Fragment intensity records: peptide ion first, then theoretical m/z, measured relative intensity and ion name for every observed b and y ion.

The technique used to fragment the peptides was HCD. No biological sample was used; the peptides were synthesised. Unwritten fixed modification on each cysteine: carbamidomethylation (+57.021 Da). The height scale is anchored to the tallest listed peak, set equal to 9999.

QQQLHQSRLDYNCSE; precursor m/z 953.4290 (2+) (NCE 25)
1408.591,"7841" "y11"
1271.532,"7416" "y10"
1234.629,"9999" "b10"
1143.474,"4025" "y9"
889.400,"2756" "y14^2"
879.902,"4189" "b14^2"
836.386,"4174" "b13^2"
756.371,"4636" "b12^2"
672.229,"7612" "y5"
509.166,"2491" "y4"
395.123,"3855" "y3"
257.124,"2441" "b2"

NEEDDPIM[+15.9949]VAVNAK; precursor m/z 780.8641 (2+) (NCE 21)
1414.615,"319" "b13"
1343.578,"408" "b12"
1317.635,"4065" "y12"
1229.535,"1628" "b11"
1188.593,"5024" "y11"
1130.467,"1305" "b10"
1073.566,"3859" "y10"
1059.430,"2339" "b9"
960.362,"956" "b8"
958.539,"9999" "y9"
861.486,"398" "y8"
813.326,"1194" "b7"
748.402,"2419" "y7"
723.843,"899" "y13^2"
700.242,"157" "b6"
659.321,"2024" "y12^2"
603.189,"5390" "b5"
601.367,"2544" "y6"
537.287,"468" "y10^2"
502.298,"5122" "y5"
488.162,"2450" "b4"
479.773,"1853" "y9^2"
431.261,"2859" "y4"
373.135,"3696" "b3"
332.193,"4604" "y3"
244.093,"7236" "b2"
218.150,"1440" "y2"
147.113,"772" "y1"

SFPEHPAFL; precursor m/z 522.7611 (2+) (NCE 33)
810.414,"9999" "y7"
766.352,"287" "b7"
713.362,"575" "y6"
598.262,"211" "b5"
584.319,"1789" "y5"
461.203,"396" "b4"
447.260,"4995" "y4"
405.711,"1932" "y7^2"
350.207,"234" "y3"
279.170,"3957" "y2"
235.108,"2529" "b2"
132.102,"2229" "y1"

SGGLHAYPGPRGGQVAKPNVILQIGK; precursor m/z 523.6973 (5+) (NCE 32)
981.609,"3476" "y9"
884.556,"773" "y8"
817.432,"600" "b17^2"
804.448,"249" "b24^3"
770.513,"791" "y7"
767.438,"918" "y22^3"
753.384,"2424" "b16^2"
721.751,"2158" "y21^3"
717.865,"865" "b15^2"
698.072,"1316" "y20^3"
686.326,"2001" "b7"
671.445,"2413" "y6"
668.331,"1893" "b14^2"
648.678,"2163" "b20^3"
643.718,"9999" "y19^3"
615.655,"1140" "b19^3"
611.367,"1975" "y18^3"
592.360,"1583" "y17^3"
590.874,"390" "y11^2"
558.361,"6415" "y5"
555.356,"998" "y10^2"
547.281,"260" "b11^2"
523.262,"5454" "b6"
491.308,"4990" "y9^2"
452.225,"2110" "b5"
445.890,"160" "b14^3"
445.277,"1647" "y4"
427.275,"798" "y12^3"
392.193,"139" "b8^2"
365.189,"1319" "b11^3"
343.666,"451" "b7^2"
336.226,"299" "y6^2"
317.218,"4160" "y3"
315.166,"217" "b4"
279.684,"422" "y5^2"
262.135,"787" "b6^2"
226.616,"1241" "b5^2"
204.134,"5790" "y2"
202.082,"516" "b3"
159.113,"318" "y3^2"
147.113,"2641" "y1"
145.061,"3112" "b2"

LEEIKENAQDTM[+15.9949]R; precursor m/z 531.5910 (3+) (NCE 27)
1221.589,"17" "y10"
1170.564,"17" "b10"
1108.505,"127" "y9"
980.410,"583" "y8"
927.478,"281" "b8"
856.441,"199" "b7"
851.368,"370" "y7"
742.398,"85" "b6"
740.341,"5395" "y12^2"
737.325,"339" "y6"
675.820,"9999" "y11^2"
666.288,"1152" "y5"
636.309,"36" "b11^2"
613.356,"16" "b5"
611.298,"2580" "y10^2"
585.786,"57" "b10^2"
554.756,"2130" "y9^2"
538.229,"1950" "y4"
528.272,"118" "b9^2"
485.261,"198" "b4"
464.243,"189" "b8^2"
428.724,"85" "b7^2"
423.202,"922" "y3"
372.177,"872" "b3"
369.166,"136" "y6^2"
333.647,"175" "y5^2"
322.154,"113" "y2"
269.618,"53" "y4^2"
243.134,"4499" "b2"
212.105,"43" "y3^2"
175.119,"151" "y1"

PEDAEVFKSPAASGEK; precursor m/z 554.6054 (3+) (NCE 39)
1249.642,"167" "y12"
1120.600,"424" "y11"
1021.531,"1706" "y10"
874.463,"2298" "y9"
788.346,"377" "b7"
782.878,"265" "y15^2"
746.368,"6987" "y8"
718.357,"570" "y14^2"
660.843,"334" "y13^2"
659.336,"9999" "y7"
641.278,"2077" "b6"
625.325,"243" "y12^2"
562.283,"3391" "y6"
560.803,"230" "y11^2"
542.209,"6430" "b5"
511.269,"177" "y10^2"
502.240,"203" "b9^2"
491.246,"4255" "y5"
437.735,"336" "y9^2"
420.209,"4389" "y4"
413.167,"2971" "b4"
373.688,"81" "y8^2"
342.130,"6381" "b3"
333.177,"2214" "y3"
330.172,"2351" "y7^2"
227.103,"2851" "b2"
147.113,"2673" "y1"

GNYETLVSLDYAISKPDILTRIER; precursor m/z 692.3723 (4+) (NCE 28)
1152.152,"469" "y20^2"
1101.628,"418" "y19^2"
1045.086,"2785" "y18^2"
1015.589,"69" "y8"
995.552,"7123" "y17^2"
952.036,"1610" "y16^2"
900.562,"167" "y7"
895.494,"4399" "y15^2"
865.806,"368" "y22^3"
837.981,"2885" "y14^2"
811.451,"1565" "y21^3"
777.378,"219" "b7"
768.437,"5981" "y20^3"
756.449,"3571" "y13^2"
734.755,"3696" "y19^3"
720.930,"3034" "y12^2"
697.060,"9999" "y18^3"
678.309,"508" "b6"
664.037,"9740" "y17^3"
635.026,"1620" "y16^3"
620.872,"861" "y10^2"
597.332,"1063" "y15^3"
565.225,"554" "b5"
558.989,"1048" "y14^3"
556.825,"1307" "y9^2"
504.635,"331" "y13^3"
480.956,"387" "y12^3"
464.178,"908" "b4"
450.785,"1794" "y7^2"
339.201,"100" "y8^3"
335.135,"2334" "b3"
175.119,"638" "y1"
172.072,"3794" "b2"

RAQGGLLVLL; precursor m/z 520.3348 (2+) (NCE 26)
908.568,"1401" "b9"
795.484,"9999" "b8"
696.415,"4067" "b7"
583.331,"920" "b6"
470.247,"41" "b5"
454.787,"448" "b9^2"
413.226,"20" "b4"
398.245,"2224" "b8^2"
356.204,"42" "b3"
348.711,"1283" "b7^2"
344.254,"150" "y3"
292.169,"92" "b6^2"
245.186,"3134" "y2"
132.102,"494" "y1"

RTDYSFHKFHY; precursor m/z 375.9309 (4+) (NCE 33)
965.463,"105" "y7"
878.431,"143" "y6"
731.362,"1092" "y5"
623.278,"69" "b5"
622.280,"59" "y9^2"
594.303,"1599" "y4"
564.767,"165" "y8^2"
536.246,"709" "b4"
483.235,"2103" "y7^2"
466.208,"1097" "y3"
439.719,"1018" "y6^2"
373.183,"9999" "b3"
366.185,"2832" "y5^2"
319.140,"2063" "y2"
303.140,"180" "b7^3"
258.156,"2273" "b2"
182.081,"926" "y1"

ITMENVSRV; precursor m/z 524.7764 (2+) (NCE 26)
935.461,"4978" "y8"
834.414,"9999" "y7"
703.373,"4355" "y6"
688.333,"359" "b6"
574.331,"2815" "y5"
468.234,"890" "y8^2"
466.237,"801" "b8^2"
460.288,"690" "y4"
417.711,"1971" "y7^2"
361.219,"1808" "y3"
274.187,"272" "y2"
215.139,"3979" "b2"
118.086,"259" "y1"

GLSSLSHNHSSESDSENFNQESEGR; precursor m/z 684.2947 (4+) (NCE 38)
1438.619,"401" "b14"
1236.560,"386" "b12"
1107.518,"201" "b11"
1080.470,"164" "y9"
1020.486,"484" "b10"
966.428,"705" "y8"
958.406,"254" "b18^2"
933.454,"864" "b9"
884.872,"1515" "b17^2"
827.851,"1224" "b16^2"
819.359,"4626" "y7"
796.395,"690" "b8"
763.329,"2246" "b15^2"
719.813,"3471" "b14^2"
705.316,"4184" "y6"
682.352,"300" "b7"
662.300,"617" "b13^2"
618.784,"1081" "b12^2"
577.258,"6152" "y5"
554.263,"290" "b11^2"
510.746,"508" "b10^2"
467.230,"335" "b9^2"
458.261,"173" "b5"
448.215,"9999" "y4"
361.183,"1865" "y3"
345.177,"388" "b4"
258.145,"855" "b3"
232.140,"5649" "y2"
224.611,"137" "y4^2"
175.119,"1442" "y1"
171.113,"2383" "b2"